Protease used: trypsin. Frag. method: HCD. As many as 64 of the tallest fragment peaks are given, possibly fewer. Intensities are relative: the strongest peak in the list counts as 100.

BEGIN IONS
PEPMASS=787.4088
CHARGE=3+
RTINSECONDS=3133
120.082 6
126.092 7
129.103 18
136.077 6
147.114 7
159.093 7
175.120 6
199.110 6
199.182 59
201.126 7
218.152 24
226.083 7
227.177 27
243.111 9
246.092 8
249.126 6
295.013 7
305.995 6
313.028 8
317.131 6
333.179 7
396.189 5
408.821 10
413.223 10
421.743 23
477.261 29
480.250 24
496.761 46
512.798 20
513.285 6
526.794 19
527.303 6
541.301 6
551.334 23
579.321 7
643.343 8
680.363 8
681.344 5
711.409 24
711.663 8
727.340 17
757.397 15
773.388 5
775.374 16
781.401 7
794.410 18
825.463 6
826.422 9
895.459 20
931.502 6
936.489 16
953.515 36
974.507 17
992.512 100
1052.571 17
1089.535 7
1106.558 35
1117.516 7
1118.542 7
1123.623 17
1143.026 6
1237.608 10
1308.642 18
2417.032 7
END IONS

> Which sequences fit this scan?
[Acetyl]-LIGDAAKNQVAMNPTNTVFDAK
Confidence: 0.90
Alternatives: LIGDAAK[Acetyl]NQVAMNPTNTVFDAK, 0.10

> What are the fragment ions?
120.08: immonium F, 129.10: y1-18, 147.11: y1, 199.11: internal PT, 201.13: y2-17, 218.15: y2, 243.11: internal NQ, 246.09: internal MN, 317.13: internal AMN, 333.18: y3, 477.26: b9^2, 480.25: y4, 496.76: y9^2, 526.79: b10^2, 579.32: y5, 680.36: y6, 711.41: b7, 781.40: p-18^3, 794.41: y7, 895.46: y8, 936.49: b9-17, 953.52: b9, 974.51: y9-18, 992.51: y9, 1052.57: b10, 1089.54: y10-17, 1106.56: y10, 1123.62: b11, 1237.61: y11, 1308.64: y12

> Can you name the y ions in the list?
y1, y2, y3, y4, y5, y6, y7, y8, y9, y10, y11 and y12.

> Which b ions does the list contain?
b7, b9, b10 and b11.

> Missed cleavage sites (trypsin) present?
Total missed: 1 (after K7).

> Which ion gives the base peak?
The ion y9 accounts for m/z 992.512: the last 9 residues (PTNTVFDAK), charge 1+.